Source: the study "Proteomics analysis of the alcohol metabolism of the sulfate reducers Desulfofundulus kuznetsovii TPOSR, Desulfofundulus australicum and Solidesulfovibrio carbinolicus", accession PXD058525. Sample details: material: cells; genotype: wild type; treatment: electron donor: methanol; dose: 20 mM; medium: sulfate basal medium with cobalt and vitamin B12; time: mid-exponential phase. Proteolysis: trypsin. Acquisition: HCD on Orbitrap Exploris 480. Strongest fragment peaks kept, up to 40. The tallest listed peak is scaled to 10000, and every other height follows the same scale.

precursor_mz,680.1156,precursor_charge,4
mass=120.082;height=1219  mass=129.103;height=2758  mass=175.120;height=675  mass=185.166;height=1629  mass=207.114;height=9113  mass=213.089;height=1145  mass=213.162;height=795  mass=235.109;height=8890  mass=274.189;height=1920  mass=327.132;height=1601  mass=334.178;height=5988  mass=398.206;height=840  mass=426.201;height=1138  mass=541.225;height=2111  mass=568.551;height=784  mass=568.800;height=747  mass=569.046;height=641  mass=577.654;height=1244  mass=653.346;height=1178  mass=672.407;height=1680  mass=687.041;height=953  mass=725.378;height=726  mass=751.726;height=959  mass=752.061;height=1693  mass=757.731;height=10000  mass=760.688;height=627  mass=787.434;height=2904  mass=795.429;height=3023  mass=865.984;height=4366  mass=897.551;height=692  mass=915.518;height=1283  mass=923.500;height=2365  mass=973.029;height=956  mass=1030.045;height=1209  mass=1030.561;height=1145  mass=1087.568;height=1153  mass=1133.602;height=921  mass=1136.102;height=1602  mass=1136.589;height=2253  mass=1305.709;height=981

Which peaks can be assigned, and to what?
175.12 y(1) +R
274.19 y(2) +V
672.41 y(6)
787.43 y(7) +D
915.52 y(8) +K
1133.60 y(10) +SM
1305.71 y(12) +TA
653.35 y(12)++
865.98 y(16)++
577.65 y(16)+++
923.50 y(17)++ +D
973.03 y(18)++ +V
1030.05 y(19)++ +N
687.04 y(19)+++
1087.57 y(20)++ +D
725.38 y(20)+++
1136.10 y(21)++ +P
757.73 y(21)+++
795.43 y(22)+++ +L
235.11 b(2) +SF
334.18 b(3) +V
207.11 a(2)
185.17 int VL-CO
213.09 int PD
213.16 int VL
327.13 int PDN
426.20 int PDNV
541.23 int PDNVD
120.08 immonium F

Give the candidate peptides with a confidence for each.
SFVLPDNVDPTKVTASMKDGVLEVR [almost certain, 99%]

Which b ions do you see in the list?
b2 and b3.

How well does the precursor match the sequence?
m/z calculated: 680.1099. Resulting error: +8.4 ppm.

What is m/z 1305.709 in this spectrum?
m/z 1305.709 is y(12): the last 12 residues (TASMKDGVLEVR), charge 1+.

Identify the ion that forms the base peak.
That's y(21)+++ at m/z 757.731, in other words the last 21 residues (PDNVDPTKVTASMKDGVLEVR), charge 3+.